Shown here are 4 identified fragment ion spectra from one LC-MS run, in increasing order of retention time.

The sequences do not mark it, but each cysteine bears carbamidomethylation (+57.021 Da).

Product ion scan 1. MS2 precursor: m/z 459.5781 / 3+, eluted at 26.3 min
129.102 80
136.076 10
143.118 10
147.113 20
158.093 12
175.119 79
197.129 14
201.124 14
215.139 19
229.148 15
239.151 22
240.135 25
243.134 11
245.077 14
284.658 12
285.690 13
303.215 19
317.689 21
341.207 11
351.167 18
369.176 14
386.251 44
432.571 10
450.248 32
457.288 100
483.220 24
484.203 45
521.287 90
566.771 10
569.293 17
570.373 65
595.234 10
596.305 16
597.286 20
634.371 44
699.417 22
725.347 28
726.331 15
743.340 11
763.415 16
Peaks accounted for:
m/z 175.119: y1 +R
m/z 303.215: y2 +K
m/z 450.248: y3 +M[+15.9949]
m/z 521.287: y4 +A
m/z 634.371: y5 +L
m/z 317.689: y5++
m/z 763.415: y6 +E
m/z 158.093: y1-NH3
m/z 386.251: y3-CH4SO
m/z 457.288: y4-CH4SO
m/z 570.373: y5-CH4SO
m/z 285.690: y5-CH4SO++
m/z 699.417: y6-CH4SO
m/z 239.151: b2-H2O
m/z 240.135: b2-NH3
m/z 369.176: b3-NH3
m/z 483.220: b4-H2O
m/z 484.203: b4-NH3
m/z 596.305: b5-H2O
m/z 597.286: b5-NH3
m/z 725.347: b6-H2O
m/z 726.331: b6-NH3
m/z 215.139: LE-CO internal
m/z 243.134: LE internal
m/z 245.077: ED internal
Assignment: QKEDLELAM[+15.9949]KR 99%
Matched intensity: 76% | Backbone bonds with an ion: 6 of 10 | Organism: Homo sapiens

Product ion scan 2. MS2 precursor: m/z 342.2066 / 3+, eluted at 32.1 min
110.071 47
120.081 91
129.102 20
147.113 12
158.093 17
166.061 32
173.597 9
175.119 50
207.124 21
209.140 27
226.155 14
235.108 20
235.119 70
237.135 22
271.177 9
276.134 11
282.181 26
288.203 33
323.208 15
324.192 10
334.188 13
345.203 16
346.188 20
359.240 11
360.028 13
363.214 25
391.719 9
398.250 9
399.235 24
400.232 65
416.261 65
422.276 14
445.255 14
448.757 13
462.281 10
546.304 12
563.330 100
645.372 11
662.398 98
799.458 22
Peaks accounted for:
m/z 175.119: y1 +R
m/z 288.203: y2 +L
m/z 416.261: y3 +Q
m/z 563.330: y4 +F
m/z 662.398: y5 +V
m/z 799.458: y6 +H
m/z 400.232: y6++
m/z 448.757: y7++ +P
m/z 226.155: b2 +KP
m/z 363.214: b3 +H
m/z 462.281: b4 +V
m/z 158.093: y1-NH3
m/z 271.177: y2-NH3
m/z 398.250: y3-H2O
m/z 399.235: y3-NH3
m/z 546.304: y4-NH3
m/z 645.372: y5-NH3
m/z 391.719: y6-NH3++
m/z 345.203: b3-H2O
m/z 346.188: b3-NH3
m/z 173.597: b3-NH3++
m/z 445.255: b4-NH3
m/z 207.124: PH-CO internal
m/z 209.140: HV-CO internal
m/z 235.119: PH internal
m/z 237.135: HV internal
m/z 276.134: FQ internal
m/z 334.188: PHV internal
m/z 110.071: imm(H)
m/z 120.081: imm(F)
Assignment: KPHVFQLR 99%
Matched intensity: 85% | Backbone bonds with an ion: 7 of 7 | Organism: Homo sapiens

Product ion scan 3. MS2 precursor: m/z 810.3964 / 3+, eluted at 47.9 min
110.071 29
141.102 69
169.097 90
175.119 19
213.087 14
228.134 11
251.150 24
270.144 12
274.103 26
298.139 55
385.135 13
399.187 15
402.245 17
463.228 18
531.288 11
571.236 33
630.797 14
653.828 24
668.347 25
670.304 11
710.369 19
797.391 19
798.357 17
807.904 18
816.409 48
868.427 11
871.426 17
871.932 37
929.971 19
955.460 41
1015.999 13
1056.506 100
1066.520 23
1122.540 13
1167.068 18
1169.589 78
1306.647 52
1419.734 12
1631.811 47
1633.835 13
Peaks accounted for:
m/z 175.119: y1 +R
m/z 402.245: y3 +NL
m/z 531.288: y4 +E
m/z 668.347: y5 +H
m/z 797.391: y6 +E
m/z 868.427: y7 +A
m/z 955.460: y8 +S
m/z 1056.506: y9 +T
m/z 1169.589: y10 +L
m/z 1306.647: y11 +H
m/z 653.828: y11++
m/z 1419.734: y12 +I
m/z 710.369: y12++
m/z 1631.811: y14 +PD
m/z 816.409: y14++
m/z 929.971: y16++ +VQ
m/z 1015.999: y18++ +GD
m/z 1066.520: y19++ +T
m/z 169.097: b2 +PA
m/z 298.139: b3 +E
m/z 399.187: b4 +T
m/z 571.236: b6 +GD
m/z 670.304: b7 +V
m/z 798.357: b8 +Q
m/z 630.797: b12++
m/z 871.426: y15-H2O++
m/z 871.932: y15-NH3++
m/z 141.102: a2
m/z 270.144: a3
m/z 213.087: PD internal
m/z 228.134: VQ internal
m/z 251.150: IH internal
m/z 274.103: TGD internal
m/z 463.228: PDIH internal
m/z 110.071: imm(H)
Assignment: PAETGDVQPDIHLTSAEHENLR 99%
Matched intensity: 93% | Backbone bonds with an ion: 17 of 21 | Organism: Homo sapiens

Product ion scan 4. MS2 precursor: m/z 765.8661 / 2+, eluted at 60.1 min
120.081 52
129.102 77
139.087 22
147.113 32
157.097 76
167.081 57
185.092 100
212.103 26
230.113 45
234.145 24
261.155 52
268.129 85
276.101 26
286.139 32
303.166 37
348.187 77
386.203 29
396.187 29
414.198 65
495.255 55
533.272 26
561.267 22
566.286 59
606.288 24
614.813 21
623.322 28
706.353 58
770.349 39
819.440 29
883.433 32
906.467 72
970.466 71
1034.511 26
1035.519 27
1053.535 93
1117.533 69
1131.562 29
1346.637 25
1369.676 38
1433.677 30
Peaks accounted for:
m/z 147.113: y1 +K
m/z 261.155: y2 +N
m/z 348.187: y3 +S
m/z 495.255: y4 +F
m/z 770.349: y6 +M[+15.9949]Q
m/z 883.433: y7 +L
m/z 970.466: y8 +S
m/z 1117.533: y9 +F
m/z 1346.637: y11 +TQ
m/z 1433.677: y12 +S
m/z 185.092: b2 +PS
m/z 286.139: b3 +T
m/z 414.198: b4 +Q
m/z 561.267: b5 +F
m/z 129.102: y1-H2O
m/z 606.288: y5-NH3
m/z 706.353: y6-CH4SO
m/z 819.440: y7-CH4SO
m/z 906.467: y8-CH4SO
m/z 1053.535: y9-CH4SO
m/z 1369.676: y12-CH4SO
m/z 167.081: b2-H2O
m/z 268.129: b3-H2O
m/z 396.187: b4-H2O
m/z 157.097: a2
m/z 386.203: a4
m/z 533.272: a5
m/z 212.103: TQ-H2O internal
m/z 230.113: TQ internal
m/z 276.101: M[+15.9949]Q internal
m/z 120.081: imm(F)
Assignment: PSTQFSLM[+15.9949]QFSNK 99%
Matched intensity: 85% | Backbone bonds with an ion: 11 of 12 | Organism: Homo sapiens

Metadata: Sample origin: Homo sapiens. Recorded for this sample: clinical group: histologically normal; time: adult; material: natural killer cells; extract: SDS-PAGE gel protein fractionation; method: gel fractionation, LTQ Orbitrap Elite; fraction: 06. Cleavage enzyme: trypsin. MS2 fragmentation method: HCD.